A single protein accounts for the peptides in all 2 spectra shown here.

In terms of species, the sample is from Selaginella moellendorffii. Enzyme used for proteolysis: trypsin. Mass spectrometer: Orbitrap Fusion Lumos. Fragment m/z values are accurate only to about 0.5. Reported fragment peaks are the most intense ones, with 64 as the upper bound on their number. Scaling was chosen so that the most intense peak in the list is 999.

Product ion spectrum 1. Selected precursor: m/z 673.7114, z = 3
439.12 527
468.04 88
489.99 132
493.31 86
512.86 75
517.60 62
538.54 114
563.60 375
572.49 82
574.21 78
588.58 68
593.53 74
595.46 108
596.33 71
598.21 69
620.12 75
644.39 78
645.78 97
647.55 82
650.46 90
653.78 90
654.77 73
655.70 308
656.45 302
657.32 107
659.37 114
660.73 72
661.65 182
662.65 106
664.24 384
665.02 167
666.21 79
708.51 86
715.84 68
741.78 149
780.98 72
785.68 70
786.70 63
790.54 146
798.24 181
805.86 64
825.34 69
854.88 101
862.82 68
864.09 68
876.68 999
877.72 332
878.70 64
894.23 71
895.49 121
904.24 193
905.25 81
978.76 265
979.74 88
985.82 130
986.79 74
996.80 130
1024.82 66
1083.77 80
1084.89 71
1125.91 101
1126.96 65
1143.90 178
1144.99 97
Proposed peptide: VIVLLDQQSFPALFDVSK
Chance of being right: 99%
Peaks accounted for:
- y(8)^2, 439.12
- b(9)-18^2, 489.99
- b(5), 538.54
- b(10)-18^2, 563.60
- b(10)^2, 572.49
- y(5), 595.46
- y(11)^2, 620.12
- b(12)-18^2, 647.55
- b(12)^2, 656.45
- y(6), 708.51
- y(13)^2, 741.78
- y(14)^2, 798.24
- y(15)^2, 854.88
- y(8), 876.68
- y(8) isotope, 877.72
- y(16)^2, 904.24
- b(9)-18, 978.76
- b(9)-18 isotope, 979.74
- b(9), 996.80
- b(10), 1143.90
- b(10) isotope, 1144.99

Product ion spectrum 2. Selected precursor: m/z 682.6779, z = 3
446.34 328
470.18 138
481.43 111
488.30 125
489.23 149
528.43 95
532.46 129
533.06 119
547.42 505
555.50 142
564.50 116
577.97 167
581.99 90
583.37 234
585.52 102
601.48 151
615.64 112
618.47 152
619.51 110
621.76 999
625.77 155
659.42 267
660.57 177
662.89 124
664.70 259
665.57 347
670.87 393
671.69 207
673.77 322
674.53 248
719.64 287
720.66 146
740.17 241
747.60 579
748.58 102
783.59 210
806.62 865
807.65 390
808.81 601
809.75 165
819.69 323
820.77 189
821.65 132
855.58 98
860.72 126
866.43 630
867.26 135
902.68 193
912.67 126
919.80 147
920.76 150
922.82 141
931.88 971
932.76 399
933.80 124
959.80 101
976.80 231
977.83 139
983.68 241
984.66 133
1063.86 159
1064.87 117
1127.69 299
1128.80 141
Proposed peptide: ALMDHDATGASGLSTETIKK
Chance of being right: 99%
Peaks accounted for:
- y(10)^2, 532.46
- b(12)^2, 564.50
- y(5), 618.47
- y(18)^3, 621.76
- b(14)^2, 664.70
- y(6), 719.64
- y(6) isotope, 720.66
- y(15)^2, 740.17
- y(7), 806.62
- y(7) isotope, 807.65
- y(16)^2, 808.81
- b(8), 855.58
- y(8)-17, 902.68
- y(8), 919.80
- y(18)^2, 931.88
- y(9), 976.80
- y(9) isotope, 977.83
- b(10), 983.68
- b(10) isotope, 984.66
- y(10), 1063.86
- y(10) isotope, 1064.87
- b(12), 1127.69
- b(12) isotope, 1128.80

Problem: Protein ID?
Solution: etheroleic acid synthase (CYP74J1, D8T6U4).

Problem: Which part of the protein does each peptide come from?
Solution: VIVLLDQQSFPALFDVSK (114-131), ALMDHDATGASGLSTETIKK (225-244).

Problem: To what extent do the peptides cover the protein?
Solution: 38 of 509 residues; coverage 7%.